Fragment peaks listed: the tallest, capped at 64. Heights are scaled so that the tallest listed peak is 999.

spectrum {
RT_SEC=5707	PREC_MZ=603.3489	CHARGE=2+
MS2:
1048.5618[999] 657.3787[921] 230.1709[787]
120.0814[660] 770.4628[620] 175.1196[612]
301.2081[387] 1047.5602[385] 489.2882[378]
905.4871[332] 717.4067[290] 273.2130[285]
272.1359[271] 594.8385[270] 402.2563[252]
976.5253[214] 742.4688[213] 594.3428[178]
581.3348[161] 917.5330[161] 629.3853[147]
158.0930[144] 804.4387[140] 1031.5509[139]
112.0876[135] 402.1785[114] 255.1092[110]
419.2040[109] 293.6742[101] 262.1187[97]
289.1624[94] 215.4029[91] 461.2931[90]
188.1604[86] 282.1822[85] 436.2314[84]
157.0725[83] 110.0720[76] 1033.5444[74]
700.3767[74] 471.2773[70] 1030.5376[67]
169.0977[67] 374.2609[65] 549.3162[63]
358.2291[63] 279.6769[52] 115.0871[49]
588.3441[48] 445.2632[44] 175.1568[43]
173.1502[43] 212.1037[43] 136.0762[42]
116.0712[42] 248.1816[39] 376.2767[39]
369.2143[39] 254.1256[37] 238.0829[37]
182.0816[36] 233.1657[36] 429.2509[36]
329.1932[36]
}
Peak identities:
immonium R-NH3 112.0876
immonium F 120.0814
y1-NH3 158.0930
int PA 169.0977
y1 175.1196
whole tag 230.1709
int FN 262.1187
y2-NH3 272.1359
a1 273.2130
int PAL 282.1822
y2 289.1624
b1 301.2081
int SPAL 369.2143
a2 374.2609
b2 402.2563
y3-NH3 419.2040
int PALF 429.2509
y3 436.2314
a3 461.2931
b3-H2O 471.2773
b3 489.2882
y4 549.3162
precursor-H2O^2 594.3428
precursor-NH3^2 594.8385
a5 629.3853
b5 657.3787
y6-NH3 700.3767
y6 717.4067
a6 742.4688
b6 770.4628
y7 804.4387
y8 905.4871
b7 917.5330
Proposed peptide: [+229.1629]-ATSPALFNR (confident)
PTMs: a TMT 6/10/11-plex tag on the N-terminus; Chemical formula: C51[13C]4H89N14[15N]O15; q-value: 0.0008; Protein match: Cytoplasmic dynein 1 heavy chain 1 (DYNC1H1, Q14204); Location: 3080-3088; Termini: one end was not made by the enzyme; Order taken from the database: P4-A5

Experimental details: Species: Homo sapiens. The sample was digested using trypsin. The spectra come from Q Exactive HF, and fragmentation was by HCD.